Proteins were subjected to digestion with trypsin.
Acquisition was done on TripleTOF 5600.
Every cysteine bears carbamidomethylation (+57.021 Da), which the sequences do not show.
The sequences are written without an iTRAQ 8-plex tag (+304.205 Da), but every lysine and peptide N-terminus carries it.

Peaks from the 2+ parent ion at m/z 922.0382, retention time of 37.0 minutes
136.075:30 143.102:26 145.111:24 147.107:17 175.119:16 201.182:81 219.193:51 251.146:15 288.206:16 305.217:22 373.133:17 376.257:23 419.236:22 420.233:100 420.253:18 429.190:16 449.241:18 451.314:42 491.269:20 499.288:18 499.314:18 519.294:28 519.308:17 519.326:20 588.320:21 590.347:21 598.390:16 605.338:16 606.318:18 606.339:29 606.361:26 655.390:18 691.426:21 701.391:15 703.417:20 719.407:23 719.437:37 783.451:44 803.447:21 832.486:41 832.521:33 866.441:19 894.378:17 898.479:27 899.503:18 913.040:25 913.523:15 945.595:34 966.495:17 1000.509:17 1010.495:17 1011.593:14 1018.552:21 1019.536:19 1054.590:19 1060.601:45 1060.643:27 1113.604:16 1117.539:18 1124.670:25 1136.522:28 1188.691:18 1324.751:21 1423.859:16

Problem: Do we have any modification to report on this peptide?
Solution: No, nothing to report.

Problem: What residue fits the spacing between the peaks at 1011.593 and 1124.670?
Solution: The distance between the peaks is 113.077, which fits the residue mass of leucine or isoleucine (L/I), 113.084.

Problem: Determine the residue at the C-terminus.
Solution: K, lysine.

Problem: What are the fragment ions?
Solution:
ion	m/z
y1 +K	451.31
y2 +F	598.39
y4 +QG	783.45
y5 +D	898.48
y6 +L	1011.59
y7 +L	1124.67
y9 +SL	1324.75
y10 +V	1423.86
b1 +D	420.23
b2 +V	519.31
b3 +S	606.34
b4 +L	719.44
b5 +L	832.52
b6 +L	945.60
b7 +D	1060.60
b8 +Q	1188.69
y10-H2O++	703.42
b3-H2O	588.32
a4	691.43
prec-H2O++	913.04
prec-NH3++	913.52

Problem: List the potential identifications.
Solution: DVSLLLDQGFK
Confidence: high
Alternative assignments: nothing close